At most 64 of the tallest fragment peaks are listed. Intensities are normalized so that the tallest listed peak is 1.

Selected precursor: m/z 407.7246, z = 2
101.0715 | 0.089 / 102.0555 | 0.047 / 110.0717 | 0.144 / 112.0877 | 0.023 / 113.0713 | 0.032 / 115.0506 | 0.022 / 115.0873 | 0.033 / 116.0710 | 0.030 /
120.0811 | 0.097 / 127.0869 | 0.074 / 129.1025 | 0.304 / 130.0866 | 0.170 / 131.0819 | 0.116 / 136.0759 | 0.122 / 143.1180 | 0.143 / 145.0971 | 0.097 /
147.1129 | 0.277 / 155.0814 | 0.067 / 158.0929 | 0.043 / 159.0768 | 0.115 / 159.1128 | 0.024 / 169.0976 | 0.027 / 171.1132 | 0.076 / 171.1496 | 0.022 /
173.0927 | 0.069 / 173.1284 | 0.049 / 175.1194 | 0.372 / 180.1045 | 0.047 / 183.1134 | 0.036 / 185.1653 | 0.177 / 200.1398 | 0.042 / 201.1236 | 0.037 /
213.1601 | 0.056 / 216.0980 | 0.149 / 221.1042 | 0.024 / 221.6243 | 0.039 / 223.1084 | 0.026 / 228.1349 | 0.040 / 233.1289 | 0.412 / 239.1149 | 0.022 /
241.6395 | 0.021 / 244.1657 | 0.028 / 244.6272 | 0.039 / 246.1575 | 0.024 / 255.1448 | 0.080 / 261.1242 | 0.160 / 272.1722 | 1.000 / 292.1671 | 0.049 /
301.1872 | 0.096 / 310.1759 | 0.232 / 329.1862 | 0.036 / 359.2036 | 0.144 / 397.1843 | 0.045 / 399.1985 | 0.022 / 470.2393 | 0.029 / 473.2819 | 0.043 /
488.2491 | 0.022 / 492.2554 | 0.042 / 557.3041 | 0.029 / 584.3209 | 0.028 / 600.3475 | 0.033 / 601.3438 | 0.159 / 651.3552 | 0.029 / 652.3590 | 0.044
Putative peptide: TGGIVDPR
Match confidence: 0.95
PTMs: none | Chemical formula: C34H59N11O12 | Monoisotopic mass: 813.4345 Da | Precursor error: +0.2 ppm | Cleavages seen: 5 of 7 | Protein's organism: Homo sapiens | Peptide ends: one end was not made by the enzyme
Annotation:
175.1194: y1
272.1722: y2
159.0768: b2
216.0980: b3
329.1862: b4
158.0929: y1-NH3
255.1448: y2-NH3
131.0819: a2
301.1872: a4
228.1349: int GGI
112.0877: immonium R-NH3

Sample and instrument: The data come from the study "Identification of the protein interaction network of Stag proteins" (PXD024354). Sampled organism(s): Homo sapiens. The sample: strain: HCT116 RAD21-mAID-mClover OsTIR1; material: chromatin-bound protein immunoprecipitate. Peptides were generated by digestion with trypsin. The experiment used Q Exactive as its mass spectrometer. Where isotope peaks gave a fragment's charge, it was converted to its singly charged m/z.